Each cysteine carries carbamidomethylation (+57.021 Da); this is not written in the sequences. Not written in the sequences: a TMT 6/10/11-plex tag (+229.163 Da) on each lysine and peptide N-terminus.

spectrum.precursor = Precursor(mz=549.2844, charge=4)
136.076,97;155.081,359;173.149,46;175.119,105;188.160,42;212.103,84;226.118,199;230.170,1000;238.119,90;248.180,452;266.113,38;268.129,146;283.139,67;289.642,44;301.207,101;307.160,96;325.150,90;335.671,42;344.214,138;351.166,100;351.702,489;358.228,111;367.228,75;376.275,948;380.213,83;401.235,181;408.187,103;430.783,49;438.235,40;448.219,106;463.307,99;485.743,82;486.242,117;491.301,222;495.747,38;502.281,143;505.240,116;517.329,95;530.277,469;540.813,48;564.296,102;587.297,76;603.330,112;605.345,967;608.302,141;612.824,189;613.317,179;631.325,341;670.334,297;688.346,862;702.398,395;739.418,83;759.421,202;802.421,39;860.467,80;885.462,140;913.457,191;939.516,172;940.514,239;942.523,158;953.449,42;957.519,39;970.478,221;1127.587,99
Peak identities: y1 = 376.275, y2 = 491.301, y4 = 605.345, y5 = 702.398, y5 2+ = 351.702, y6 = 759.421, y6 2+ = 380.213, y7 = 860.467, y8 = 957.519, y10 = 1127.587, y10 2+ = 564.296, y11 2+ = 612.824, b1 = 344.214, b2 = 401.235, b3 = 530.277, b4 = 631.325, b5 = 688.346, b7 = 913.457, b8 = 970.478, y8-H2O = 939.516, b4-H2O = 613.317, b5-H2O = 670.334, b8-NH3 = 953.449, a3 = 502.281, a4 = 603.330, a7 = 885.462, int. GP = 155.081, int. GPG = 212.103, int. PQ = 226.118, int. GPP(ox) = 268.129, int. GPQ = 283.139, int. GPP(ox)G = 325.150, intact tag = 230.170
ID: NGETGPQGPP(ox)GPTGPGGDK (75%)
Observed mass: 2193.108 Da

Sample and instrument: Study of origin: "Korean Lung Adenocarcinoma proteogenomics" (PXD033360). The origin of the sample is Homo sapiens. Sample conditions: material: lung tissue; clinical group: never-smoker lung adenocarcinoma without EGFR or ALK alteration; extract: tryptic peptides, high-pH reversed-phase fraction, global proteome; fraction: 19. The digestion used trypsin. Instrument = Q Exactive; fragmentation = HCD.